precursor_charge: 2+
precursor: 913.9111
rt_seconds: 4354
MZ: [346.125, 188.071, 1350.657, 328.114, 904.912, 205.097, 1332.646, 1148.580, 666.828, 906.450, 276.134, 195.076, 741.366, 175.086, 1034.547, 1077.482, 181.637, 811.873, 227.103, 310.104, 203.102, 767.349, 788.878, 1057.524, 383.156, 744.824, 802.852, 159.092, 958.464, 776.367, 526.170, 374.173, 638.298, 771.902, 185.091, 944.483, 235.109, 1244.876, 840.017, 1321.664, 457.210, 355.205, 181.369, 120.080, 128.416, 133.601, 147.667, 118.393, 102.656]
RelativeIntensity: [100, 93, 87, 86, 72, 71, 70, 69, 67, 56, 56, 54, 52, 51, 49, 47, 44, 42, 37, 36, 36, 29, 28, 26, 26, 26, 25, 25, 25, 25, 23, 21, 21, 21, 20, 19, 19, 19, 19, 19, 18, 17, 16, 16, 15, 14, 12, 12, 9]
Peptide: ETDMW(ox)NKRPEFTAW, probability 90%; alternatively ETDM(ox)WNKRPEFTAW, probability 5%
Modifications: oxidation on W5 | Theoretical neutral mass: 1825.8094 Da | Intensity explained: 61% | Neutral mass: 1825.808 Da
Labelled peaks for the first candidate: b3 = 346.125, y10 = 1350.657, b3-H2O = 328.114, prec-H2O++ = 904.912, y1 = 205.097, y10-H2O = 1332.646, y9 = 1148.580, y10-H2O++ = 666.828, y7 = 906.450, y2 = 276.134, y11++ = 741.366, y8 = 1034.547, b8 = 1077.482, b13++ = 811.873, internal PE = 227.103, a2 = 203.102, b12-H2O++ = 767.349, b13-H2O++ = 802.852, immonium W = 159.092, internal PEF = 374.173, immonium F = 120.080

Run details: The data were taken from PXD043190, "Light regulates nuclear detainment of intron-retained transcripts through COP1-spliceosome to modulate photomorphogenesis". The sample comes from Arabidopsis thaliana. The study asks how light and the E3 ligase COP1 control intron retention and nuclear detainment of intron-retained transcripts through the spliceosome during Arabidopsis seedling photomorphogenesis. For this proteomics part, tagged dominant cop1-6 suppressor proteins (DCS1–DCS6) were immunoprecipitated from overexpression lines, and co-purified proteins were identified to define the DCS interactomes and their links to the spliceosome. Proteins were cut into peptides with trypsin. Acquisition details: instrument Orbitrap Fusion, fragmentation HCD.